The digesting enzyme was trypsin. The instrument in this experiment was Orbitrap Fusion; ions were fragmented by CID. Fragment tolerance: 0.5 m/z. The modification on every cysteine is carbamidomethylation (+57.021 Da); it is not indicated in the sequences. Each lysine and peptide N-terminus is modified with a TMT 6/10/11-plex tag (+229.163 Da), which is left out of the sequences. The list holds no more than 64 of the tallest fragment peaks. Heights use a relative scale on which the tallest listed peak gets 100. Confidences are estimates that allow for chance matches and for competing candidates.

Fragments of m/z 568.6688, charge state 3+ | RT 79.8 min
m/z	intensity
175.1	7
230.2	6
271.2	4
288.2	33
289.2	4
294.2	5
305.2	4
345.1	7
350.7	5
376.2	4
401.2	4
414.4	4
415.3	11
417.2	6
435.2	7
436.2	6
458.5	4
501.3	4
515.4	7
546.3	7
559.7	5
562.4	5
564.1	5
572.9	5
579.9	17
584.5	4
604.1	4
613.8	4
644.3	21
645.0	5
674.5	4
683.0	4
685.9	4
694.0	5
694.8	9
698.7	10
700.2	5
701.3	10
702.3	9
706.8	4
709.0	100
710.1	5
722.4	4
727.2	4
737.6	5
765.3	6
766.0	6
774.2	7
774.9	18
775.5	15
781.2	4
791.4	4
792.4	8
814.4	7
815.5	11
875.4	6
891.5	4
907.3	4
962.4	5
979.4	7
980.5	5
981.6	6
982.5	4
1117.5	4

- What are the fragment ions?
  175.1 y1; 271.2 y2-17; 288.2 y2; 415.3 b3^2+; 417.2 y3; 515.4 b5^2+; 546.3 y4; 579.9 b6^2+; 644.3 b7^2+; 709.0 b8^2+; 875.4 y7; 1117.5 y9

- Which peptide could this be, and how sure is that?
  KIESLEEEIR
Assignment confidence: very strong, 99%

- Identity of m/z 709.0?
  That peak, m/z 709.0, is b8^2+: the first 8 residues (KIESLEEE), charge 2+.

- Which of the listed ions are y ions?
  y1, y2, y3, y4, y7 and y9.

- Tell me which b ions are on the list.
  b3, b5, b6, b7 and b8.

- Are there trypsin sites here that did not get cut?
  The missed-cleavage count is 1, with no cut after K1.